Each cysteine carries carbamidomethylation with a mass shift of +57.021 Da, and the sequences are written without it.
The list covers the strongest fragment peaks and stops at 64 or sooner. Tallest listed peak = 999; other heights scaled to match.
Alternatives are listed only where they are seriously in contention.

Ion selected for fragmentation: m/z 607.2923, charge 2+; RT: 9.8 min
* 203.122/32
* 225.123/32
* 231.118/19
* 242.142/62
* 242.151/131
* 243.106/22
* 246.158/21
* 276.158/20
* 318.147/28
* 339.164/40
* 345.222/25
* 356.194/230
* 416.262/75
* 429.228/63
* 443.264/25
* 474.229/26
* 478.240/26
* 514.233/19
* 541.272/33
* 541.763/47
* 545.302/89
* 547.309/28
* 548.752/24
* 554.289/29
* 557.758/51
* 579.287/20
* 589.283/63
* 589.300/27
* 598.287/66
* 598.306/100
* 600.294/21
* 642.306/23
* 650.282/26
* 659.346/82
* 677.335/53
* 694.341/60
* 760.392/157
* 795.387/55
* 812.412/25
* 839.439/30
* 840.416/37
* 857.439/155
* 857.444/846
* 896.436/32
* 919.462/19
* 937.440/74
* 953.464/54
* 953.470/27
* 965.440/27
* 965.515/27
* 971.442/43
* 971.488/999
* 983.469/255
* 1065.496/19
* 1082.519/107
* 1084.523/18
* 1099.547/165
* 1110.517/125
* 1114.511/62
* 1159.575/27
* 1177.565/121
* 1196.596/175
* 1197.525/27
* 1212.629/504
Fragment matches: 203.122 [a2], 231.118 [b2], 276.158 [y2], 318.147 [b3], 339.164 [y6-17^2], 547.309 [y5], 548.752 [y10-18^2], 557.758 [y10^2], 598.287 [parent-18^2], 694.341 [y6], 795.387 [y7], 896.436 [y8], 983.469 [y9], 1114.511 [y10]
Plausible peptides:
1) VMSTTM[Oxidation]SIAEK, probability 90%
Precursor mass error: -2.4 ppm
Matched intensity: 13%
Cleavages seen: 7 of 10
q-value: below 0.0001
Protein match: Type II secretion system protein E (Amuc_1586, B2ULL9)
Protein positions: 218-228
Organism: Akkermansia muciniphila
Probable co-eluting peptide: LQNPTNEAVAR (2+), giving 242.151 [b2], 246.158 [y2], 345.222 [y3], 356.194 [b3], 416.262 [y4], 545.302 [y5], 554.289 [b5], 659.346 [y6], 760.392 [y7], 857.444 [y8], 971.488 [y9], 1099.547 [y10]

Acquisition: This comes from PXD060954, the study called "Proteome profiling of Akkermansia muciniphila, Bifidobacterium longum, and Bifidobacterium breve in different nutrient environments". Sample from Akkermansia muciniphila ATCC BAA-835. Recorded for this sample: strain: ATCC BAA-835; treatment: monoculture; medium: BHI base medium; material: cell pellet; time: 24 h. The peptides come from proteins digested with trypsin. Measured on timsTOF Pro.